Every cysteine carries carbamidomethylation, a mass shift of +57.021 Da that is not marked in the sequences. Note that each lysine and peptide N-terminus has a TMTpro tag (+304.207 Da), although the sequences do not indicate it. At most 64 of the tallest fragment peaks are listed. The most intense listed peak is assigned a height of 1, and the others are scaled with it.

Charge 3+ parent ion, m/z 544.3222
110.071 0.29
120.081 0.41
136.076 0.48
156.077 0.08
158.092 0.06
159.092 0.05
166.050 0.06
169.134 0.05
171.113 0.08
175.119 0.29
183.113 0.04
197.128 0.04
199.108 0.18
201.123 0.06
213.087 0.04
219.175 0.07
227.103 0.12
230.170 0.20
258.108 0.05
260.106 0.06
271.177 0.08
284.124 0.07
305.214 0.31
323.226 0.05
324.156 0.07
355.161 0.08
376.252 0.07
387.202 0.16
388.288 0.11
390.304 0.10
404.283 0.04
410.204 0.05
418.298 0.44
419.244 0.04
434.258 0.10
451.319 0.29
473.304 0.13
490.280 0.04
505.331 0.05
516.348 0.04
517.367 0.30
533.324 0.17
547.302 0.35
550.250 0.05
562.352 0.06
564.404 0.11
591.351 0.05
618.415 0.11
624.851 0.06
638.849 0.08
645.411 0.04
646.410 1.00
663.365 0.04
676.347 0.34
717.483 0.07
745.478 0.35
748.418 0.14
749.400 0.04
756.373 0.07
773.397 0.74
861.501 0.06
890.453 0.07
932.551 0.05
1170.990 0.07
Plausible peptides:
* LVEVIPEGAMLR (very high, 99%)
Monoisotopic mass: 1629.9449 Da
Precursor error: -0.1 ppm
Bonds covered: 10 of 11
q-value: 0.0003
Stretches of unproven order: M10-L11
Peaks accounted for: 646.410 (b3) | 773.397 (y7) | 418.298 (b1) | 547.302 (y5) | 745.478 (b4) | 676.347 (y6) | 305.214 (cleaved tag) | 517.367 (b2) | 175.119 (y1) | 199.108 (int. PE-CO) | 387.202 (y7^2) | 227.103 (int. PE) | 618.415 (a3) | 390.304 (a1) | 355.161 (int. PEGA) | 271.177 (y2-NH3) | 717.483 (a4) | 756.373 (y7-NH3) | 284.124 (int. PEG) | 158.092 (y1-NH3) | 260.106 (int. GAM) | 258.108 (int. EGA) | 419.244 (y3) | 490.280 (y4)

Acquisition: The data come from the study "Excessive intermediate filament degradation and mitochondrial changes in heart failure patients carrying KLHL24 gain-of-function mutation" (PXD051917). The sample was prepared from Homo sapiens. The protein sample was treated with trypsin for digestion. Precursors were fragmented using HCD; instrument: Orbitrap Exploris 480.